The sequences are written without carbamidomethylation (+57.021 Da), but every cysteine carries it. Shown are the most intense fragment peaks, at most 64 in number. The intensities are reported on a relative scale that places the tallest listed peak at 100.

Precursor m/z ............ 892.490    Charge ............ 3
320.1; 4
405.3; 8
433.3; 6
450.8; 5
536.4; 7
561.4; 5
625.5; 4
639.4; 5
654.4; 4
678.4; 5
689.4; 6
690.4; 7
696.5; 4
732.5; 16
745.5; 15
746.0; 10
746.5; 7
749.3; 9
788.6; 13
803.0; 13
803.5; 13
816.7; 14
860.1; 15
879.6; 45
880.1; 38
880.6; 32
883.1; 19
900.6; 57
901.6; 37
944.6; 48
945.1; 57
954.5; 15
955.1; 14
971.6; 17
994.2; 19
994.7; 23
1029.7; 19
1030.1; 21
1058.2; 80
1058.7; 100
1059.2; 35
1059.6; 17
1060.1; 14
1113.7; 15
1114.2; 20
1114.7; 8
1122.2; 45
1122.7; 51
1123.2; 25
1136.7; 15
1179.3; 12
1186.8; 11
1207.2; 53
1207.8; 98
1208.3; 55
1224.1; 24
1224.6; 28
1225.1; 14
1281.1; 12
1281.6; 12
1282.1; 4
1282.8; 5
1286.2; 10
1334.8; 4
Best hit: YVGLQGAVIGIDRFGASAPAPVIFEK
Reliability: 99%
Chemical formula: C125H195N31O34 | Cleavages seen: 14 of 25 | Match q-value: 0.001 | Organism: Acidithiobacillus caldus | Observed mass: 2674.448 Da
Ions assigned: y4 = 536.4, y6 = 732.5, y7 = 803.5, y8 = 900.6, y8(2+) = 450.8, y9 = 971.6, y10 = 1058.7, y15(2+) = 803.0, y18(2+) = 944.6, y19(2+) = 994.2, y20(2+) = 1029.7, y21(2+) = 1058.2, y22(2+) = 1122.2, y24(2+) = 1207.2, b3 = 320.1, b4 = 433.3, b5 = 561.4, b7 = 689.4, b8 = 788.6, y9-17 = 954.5, y14(2+) or b14(2+) = 745.5, y12 or b12 = 1186.8

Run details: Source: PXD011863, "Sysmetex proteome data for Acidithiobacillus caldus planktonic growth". Organism: Acidithiobacillus caldus. The sample: material: planktonic cells. Protein digestion was performed with trypsin. MS instrument: LTQ Orbitrap Elite. Expect fragment mass errors of up to 0.5 m/z.